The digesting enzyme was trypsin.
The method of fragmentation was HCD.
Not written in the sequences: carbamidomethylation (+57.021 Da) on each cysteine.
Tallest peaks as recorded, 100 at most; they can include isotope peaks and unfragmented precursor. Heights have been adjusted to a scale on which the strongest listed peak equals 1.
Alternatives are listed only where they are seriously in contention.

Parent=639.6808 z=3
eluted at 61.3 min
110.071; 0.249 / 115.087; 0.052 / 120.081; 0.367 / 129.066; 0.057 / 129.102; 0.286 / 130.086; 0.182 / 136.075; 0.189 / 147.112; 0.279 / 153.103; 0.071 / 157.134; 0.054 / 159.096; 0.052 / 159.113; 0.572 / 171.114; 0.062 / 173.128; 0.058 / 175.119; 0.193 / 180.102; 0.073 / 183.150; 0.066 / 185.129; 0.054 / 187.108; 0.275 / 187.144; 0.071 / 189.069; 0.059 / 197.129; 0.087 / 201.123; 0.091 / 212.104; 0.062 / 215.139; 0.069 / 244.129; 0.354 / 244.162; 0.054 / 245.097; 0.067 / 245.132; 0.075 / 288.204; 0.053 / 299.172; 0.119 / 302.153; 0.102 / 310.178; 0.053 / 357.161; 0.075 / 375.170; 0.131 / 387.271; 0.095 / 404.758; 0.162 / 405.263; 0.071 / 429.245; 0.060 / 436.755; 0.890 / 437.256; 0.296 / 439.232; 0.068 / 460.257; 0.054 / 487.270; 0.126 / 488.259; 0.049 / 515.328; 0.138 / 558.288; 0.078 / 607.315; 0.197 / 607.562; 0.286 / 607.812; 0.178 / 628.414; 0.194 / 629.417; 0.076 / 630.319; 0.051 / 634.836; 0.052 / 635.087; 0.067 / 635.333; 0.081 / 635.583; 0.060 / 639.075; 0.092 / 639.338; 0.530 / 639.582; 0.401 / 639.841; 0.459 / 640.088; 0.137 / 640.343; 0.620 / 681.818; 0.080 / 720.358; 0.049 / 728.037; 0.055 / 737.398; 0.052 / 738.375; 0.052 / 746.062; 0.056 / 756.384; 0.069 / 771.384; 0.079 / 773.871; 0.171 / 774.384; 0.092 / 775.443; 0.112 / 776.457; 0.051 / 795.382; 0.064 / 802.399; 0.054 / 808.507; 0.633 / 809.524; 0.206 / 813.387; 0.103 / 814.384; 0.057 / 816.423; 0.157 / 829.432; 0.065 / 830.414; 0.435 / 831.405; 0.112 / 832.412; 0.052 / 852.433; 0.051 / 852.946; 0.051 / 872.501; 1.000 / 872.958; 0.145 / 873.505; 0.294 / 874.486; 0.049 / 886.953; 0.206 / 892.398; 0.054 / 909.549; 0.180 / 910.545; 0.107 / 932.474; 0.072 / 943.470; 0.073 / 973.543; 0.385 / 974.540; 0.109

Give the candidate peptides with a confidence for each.
SVGMIAGGTGITPM[+15.9949]LQVIR
Estimated confidence: confident, 99%
Lower-ranked matches: none found

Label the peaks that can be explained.
159.113 a2, 175.119 y1, 187.108 b2, 244.129 b3, 245.132 b3 isotope, 288.204 y2, 299.172 int IAGG, 302.153 int GMI, 357.161 b4-H2O, 375.170 b4, 387.271 y3, 404.758 y7-CH4SO²⁺, 405.263 y7-CH4SO²⁺ isotope, 436.755 y7²⁺, 437.256 y7²⁺ isotope, 460.257 a5, 487.270 y8²⁺, 488.259 b5, 515.328 y4, 628.414 y5, 629.417 y5 isotope, 756.384 b9-H2O, 774.384 b9, 775.443 y6, 808.507 y7-CH4SO, 813.387 b10-H2O, 814.384 b10-H2O isotope, 831.405 b10, 832.412 b10 isotope, 872.501 y7, 873.505 y7 isotope, 909.549 y8-CH4SO, 910.545 y8-CH4SO isotope, 973.543 y8, 974.540 y8 isotope